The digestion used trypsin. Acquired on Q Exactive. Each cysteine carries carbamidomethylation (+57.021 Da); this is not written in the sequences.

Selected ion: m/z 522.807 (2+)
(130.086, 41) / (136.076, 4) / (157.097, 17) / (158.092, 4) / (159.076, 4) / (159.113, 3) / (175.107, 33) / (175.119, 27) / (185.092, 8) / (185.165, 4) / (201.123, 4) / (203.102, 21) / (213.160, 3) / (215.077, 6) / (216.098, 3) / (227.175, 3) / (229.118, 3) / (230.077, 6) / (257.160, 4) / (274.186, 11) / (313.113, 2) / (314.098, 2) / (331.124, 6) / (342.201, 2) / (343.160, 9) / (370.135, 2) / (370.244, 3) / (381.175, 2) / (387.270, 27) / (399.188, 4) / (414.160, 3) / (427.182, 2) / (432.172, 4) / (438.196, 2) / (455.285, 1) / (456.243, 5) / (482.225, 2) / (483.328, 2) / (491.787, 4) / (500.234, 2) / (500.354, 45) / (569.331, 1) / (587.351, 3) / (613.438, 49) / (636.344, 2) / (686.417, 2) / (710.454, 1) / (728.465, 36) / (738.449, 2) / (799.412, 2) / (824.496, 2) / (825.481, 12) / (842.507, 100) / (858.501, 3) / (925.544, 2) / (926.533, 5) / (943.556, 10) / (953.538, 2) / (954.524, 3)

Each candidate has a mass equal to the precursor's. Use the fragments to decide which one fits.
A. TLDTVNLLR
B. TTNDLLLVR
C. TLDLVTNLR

B, TTNDLLLVR. The b and y ions that match come to 2 for A, 10 for B and 2 for C.

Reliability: near certain
Assigned peaks:
- 158.092: y1-17
- 175.107: a2
- 175.119: y1
- 185.092: b2-18
- 185.165: internal LV-28
- 201.123: internal DL-28
- 203.102: b2
- 213.160: internal LV
- 216.098: internal TN
- 227.175: internal LL
- 229.118: internal DL
- 230.077: internal ND
- 257.160: y2-17
- 274.186: y2
- 313.113: internal TND-18
- 331.124: internal TND
- 342.201: internal DLL
- 343.160: internal NDL
- 370.244: y3-17
- 387.270: y3
- 414.160: b4-18
- 432.172: b4
- 455.285: internal DLLL
- 456.243: internal NDLL
- 483.328: y4-17
- 500.354: y4
- 613.438: y5
- 710.454: y6-18
- 728.465: y6
- 824.496: y7-18
- 825.481: y7-17
- 842.507: y7
- 925.544: y8-18
- 926.533: y8-17
- 943.556: y8